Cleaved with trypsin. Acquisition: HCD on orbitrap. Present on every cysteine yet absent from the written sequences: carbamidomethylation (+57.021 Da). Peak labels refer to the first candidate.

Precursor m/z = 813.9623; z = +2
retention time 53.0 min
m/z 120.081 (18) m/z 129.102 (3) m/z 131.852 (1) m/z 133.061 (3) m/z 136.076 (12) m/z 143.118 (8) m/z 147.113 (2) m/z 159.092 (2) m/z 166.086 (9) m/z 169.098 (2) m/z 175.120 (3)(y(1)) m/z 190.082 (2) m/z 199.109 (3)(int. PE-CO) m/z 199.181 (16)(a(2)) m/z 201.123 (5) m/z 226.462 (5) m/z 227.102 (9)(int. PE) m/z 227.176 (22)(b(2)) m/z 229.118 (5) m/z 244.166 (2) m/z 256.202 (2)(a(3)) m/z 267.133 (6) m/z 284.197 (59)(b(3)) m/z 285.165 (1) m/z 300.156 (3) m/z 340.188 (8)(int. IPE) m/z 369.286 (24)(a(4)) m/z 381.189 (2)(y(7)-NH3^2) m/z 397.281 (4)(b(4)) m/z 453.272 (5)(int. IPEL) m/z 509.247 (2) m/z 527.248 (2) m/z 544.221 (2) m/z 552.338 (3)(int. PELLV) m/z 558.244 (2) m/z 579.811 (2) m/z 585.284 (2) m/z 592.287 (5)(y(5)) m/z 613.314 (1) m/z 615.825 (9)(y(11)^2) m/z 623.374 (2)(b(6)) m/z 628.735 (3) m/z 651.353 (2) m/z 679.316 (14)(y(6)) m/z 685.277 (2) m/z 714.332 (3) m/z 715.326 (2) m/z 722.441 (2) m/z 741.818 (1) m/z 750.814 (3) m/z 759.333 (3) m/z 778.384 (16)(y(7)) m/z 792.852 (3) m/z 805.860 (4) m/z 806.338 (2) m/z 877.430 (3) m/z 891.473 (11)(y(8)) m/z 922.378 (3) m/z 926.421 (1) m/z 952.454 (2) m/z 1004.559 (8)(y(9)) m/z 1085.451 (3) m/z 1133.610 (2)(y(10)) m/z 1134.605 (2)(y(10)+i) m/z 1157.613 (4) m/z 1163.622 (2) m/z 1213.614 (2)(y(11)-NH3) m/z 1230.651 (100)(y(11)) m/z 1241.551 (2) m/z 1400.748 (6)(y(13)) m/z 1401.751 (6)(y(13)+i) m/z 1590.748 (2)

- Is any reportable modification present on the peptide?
  No, none.

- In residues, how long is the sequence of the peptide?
  It contains 15 residues.

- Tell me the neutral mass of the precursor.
  1625.910 Da, from (m/z − 1.00728) × 2.

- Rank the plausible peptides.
  - ILGIPELLVSGTCVR, probability 99%

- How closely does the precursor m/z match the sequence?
  Using the theoretical m/z of 813.9660, one obtains an error of -4.6 ppm.

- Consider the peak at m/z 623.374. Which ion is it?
  m/z 623.374 represents b(6), namely the first 6 residues (ILGIPE), charge 1+.

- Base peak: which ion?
  m/z 1230.651 is assigned as y(11), that is, the last 11 residues (PELLVSGTCVR), charge 1+.